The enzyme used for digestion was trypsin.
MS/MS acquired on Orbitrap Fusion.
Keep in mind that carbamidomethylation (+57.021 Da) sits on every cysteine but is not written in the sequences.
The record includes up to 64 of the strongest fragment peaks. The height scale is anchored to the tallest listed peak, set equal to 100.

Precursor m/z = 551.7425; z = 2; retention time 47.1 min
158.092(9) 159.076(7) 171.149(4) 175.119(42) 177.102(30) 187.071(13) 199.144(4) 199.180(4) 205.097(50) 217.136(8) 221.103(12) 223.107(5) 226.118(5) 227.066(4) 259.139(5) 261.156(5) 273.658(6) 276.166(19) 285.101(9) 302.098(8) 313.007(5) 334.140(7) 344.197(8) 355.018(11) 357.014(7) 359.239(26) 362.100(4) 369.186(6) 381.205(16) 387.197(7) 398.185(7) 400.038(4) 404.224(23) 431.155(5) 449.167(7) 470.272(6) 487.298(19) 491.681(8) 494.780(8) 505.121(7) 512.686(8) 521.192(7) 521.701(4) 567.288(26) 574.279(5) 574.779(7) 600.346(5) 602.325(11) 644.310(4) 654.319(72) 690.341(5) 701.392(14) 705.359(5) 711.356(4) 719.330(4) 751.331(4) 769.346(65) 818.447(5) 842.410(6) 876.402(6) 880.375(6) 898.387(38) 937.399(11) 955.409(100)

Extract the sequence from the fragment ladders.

Converting the precursor at m/z 551.7425 (2+) to neutral mass gives 1101.470 Da.

Take water plus a proton (19.018) as the start and read the y series from the C-terminus:
y1 175.119: +156.101 = R
y2 276.166: +101.047 = T
y3 404.224: +128.058 = Q
y4 567.288: +163.064 = Y
y5 654.319: +87.031 = S
y6 769.346: +115.027 = D
y7 898.387: +129.041 = E
y8 955.409: +57.022 = G
Subtracting the last y ion from MH+: 147.07 = F

The b series is read from the N-terminus and starts from a proton (1.007):
b2 205.097: +204.090 = a gap that may be F + G (this step gives no order)
b3 334.140: +129.043 = E
b4 449.167: +115.027 = D

Matched peptide: FGEDSYQTR. Calculated mass: 1101.473 Da.

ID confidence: near certain
Labelled peaks:
y1-NH3	158.092
internal GE-CO	159.076
y1	175.119
a2	177.102
internal GE	187.071
b2	205.097
y2-NH3	259.139
y2	276.166
internal GED	302.098
b3	334.140
y3-NH3	387.197
y3	404.224
b4-H2O	431.155
b4	449.167
y4	567.288
y5	654.319
y6-H2O	751.331
y6	769.346
y7-H2O	880.375
y7	898.387
y8-H2O	937.399
y8	955.409